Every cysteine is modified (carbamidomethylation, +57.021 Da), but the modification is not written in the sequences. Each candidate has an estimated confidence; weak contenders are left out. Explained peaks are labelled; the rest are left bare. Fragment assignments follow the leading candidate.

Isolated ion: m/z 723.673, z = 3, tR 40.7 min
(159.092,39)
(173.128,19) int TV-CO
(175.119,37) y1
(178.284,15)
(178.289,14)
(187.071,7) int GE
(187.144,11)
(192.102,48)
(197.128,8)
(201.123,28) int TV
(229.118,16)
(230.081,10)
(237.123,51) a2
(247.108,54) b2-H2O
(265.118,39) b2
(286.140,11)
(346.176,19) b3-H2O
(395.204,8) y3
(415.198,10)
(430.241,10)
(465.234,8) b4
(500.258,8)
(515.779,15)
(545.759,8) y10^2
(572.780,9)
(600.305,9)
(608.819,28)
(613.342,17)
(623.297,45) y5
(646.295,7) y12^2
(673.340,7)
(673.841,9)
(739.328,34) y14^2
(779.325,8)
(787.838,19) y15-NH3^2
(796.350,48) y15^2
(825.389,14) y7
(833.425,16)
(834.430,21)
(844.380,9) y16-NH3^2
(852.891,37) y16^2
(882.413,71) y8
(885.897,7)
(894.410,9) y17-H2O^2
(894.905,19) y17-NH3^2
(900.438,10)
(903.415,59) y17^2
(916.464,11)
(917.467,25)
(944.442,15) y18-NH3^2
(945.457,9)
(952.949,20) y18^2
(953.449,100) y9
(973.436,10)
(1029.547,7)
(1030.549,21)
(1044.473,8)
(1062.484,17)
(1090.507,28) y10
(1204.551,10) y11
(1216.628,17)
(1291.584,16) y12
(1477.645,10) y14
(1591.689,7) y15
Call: YTVTLNGESNHAGTTPMGYR
Chance of being right: 0.99
Competing matches: none close
Theoretical neutral mass: 2167.9957 Da; Intensity explained: 64%; Bonds covered: 14 of 19; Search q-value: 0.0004; Protein: Allantoate amidohydrolase (allC, P77425); Residues the ladder does not order: Y1-T2, G7-E8, P16-M17, G18-Y19

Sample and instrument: Biological source: Escherichia coli. Sample details: run type: fraction series; strain: K12; material: affinity pull-down eluate from cell lysate; genotype: SPA-tagged nusG; treatment: anti-FLAG pull-down, bait NusG; extract: sulfo-SDA crosslinked tryptic peptides, peptide size exclusion fraction; fraction: SEC fraction 10. The enzyme used for digestion was trypsin. Tandem mass spectra were obtained on Orbitrap Fusion Lumos.